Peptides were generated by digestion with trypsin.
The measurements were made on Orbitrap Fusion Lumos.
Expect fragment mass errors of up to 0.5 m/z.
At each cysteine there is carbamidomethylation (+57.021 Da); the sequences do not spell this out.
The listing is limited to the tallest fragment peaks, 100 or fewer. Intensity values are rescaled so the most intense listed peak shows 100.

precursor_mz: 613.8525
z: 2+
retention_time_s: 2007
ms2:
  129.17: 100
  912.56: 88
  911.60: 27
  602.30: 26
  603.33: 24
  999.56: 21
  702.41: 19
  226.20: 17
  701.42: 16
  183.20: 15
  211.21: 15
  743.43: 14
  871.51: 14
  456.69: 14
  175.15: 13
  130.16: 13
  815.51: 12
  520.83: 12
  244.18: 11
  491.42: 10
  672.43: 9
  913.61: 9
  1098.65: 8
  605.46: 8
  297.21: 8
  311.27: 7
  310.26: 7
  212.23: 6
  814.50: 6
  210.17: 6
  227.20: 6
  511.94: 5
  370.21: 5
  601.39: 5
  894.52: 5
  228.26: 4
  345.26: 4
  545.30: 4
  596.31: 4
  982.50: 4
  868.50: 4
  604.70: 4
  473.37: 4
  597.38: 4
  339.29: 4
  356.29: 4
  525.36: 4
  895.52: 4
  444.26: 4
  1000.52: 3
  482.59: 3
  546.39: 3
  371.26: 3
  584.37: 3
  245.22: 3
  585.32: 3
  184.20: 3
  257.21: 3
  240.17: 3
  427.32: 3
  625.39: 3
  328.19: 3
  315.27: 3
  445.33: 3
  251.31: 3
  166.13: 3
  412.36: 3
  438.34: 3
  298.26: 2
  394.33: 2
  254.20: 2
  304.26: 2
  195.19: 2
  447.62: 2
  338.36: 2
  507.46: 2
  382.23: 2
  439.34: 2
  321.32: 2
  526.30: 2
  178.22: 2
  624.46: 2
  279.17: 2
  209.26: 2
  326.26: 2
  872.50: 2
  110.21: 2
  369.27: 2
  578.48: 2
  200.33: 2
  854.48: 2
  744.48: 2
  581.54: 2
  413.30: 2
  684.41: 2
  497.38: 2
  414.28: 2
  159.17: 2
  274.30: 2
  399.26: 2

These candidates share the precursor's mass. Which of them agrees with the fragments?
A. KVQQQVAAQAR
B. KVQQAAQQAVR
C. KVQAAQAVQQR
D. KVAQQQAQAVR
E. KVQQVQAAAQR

It's B: KVQQAAQQAVR. In terms of matched b and y ions, the counts are 11 for A, 13 for B, 9 for C, 10 for D and 10 for E.

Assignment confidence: very high, 99%
Peak assignments: y1 175.15 | y3 345.26 | y4 473.37 | y5 601.39 | y6 672.43 | y7 743.43 | y8 871.51 | y9 999.56 | y10 1098.65 | b3 356.29 | y2-NH3 257.21 | y5-NH3 584.37 | y9-NH3 982.50 | b2-H2O 210.17 | b2-NH3 211.21 | b3-NH3 339.29 | y7 iso1 744.48 | y8 iso1 872.50 | y9 iso1 1000.52